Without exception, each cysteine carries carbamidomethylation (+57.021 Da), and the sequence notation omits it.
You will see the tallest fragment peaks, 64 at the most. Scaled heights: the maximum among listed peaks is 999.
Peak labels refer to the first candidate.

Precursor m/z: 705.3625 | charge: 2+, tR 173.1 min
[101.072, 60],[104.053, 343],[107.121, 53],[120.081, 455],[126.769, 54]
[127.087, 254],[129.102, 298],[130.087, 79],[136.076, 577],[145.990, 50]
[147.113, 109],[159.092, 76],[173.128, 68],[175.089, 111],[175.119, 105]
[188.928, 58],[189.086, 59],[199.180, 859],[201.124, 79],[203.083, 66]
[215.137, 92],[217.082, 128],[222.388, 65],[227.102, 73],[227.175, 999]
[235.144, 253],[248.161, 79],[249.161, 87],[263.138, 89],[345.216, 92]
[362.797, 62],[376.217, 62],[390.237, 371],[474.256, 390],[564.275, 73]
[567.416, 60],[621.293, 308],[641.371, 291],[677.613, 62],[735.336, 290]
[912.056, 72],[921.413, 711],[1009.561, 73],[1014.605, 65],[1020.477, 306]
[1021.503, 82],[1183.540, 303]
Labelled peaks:
175.119	y1
564.275	y5
621.293	y6
735.336	y7
921.413	y8
1020.477	y9
1183.540	y10
227.175	b2
390.237	b3
199.180	a2
235.144	int YV-CO
263.138	int YV
101.072	immonium Q
136.076	immonium Y
159.092	immonium W
Proposed peptide: ILYVWNGSQSSR 0.99
Modifications: none; Error: +0.4 ppm; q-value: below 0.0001; Protein match: HP domain-containing protein (TRIADDRAFT_54421, B3RRZ6); Location: 194-205

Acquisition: Source species: Trichoplax sp. H2. Enzyme: trypsin. Which instrument and fragmentation? Q Exactive and HCD.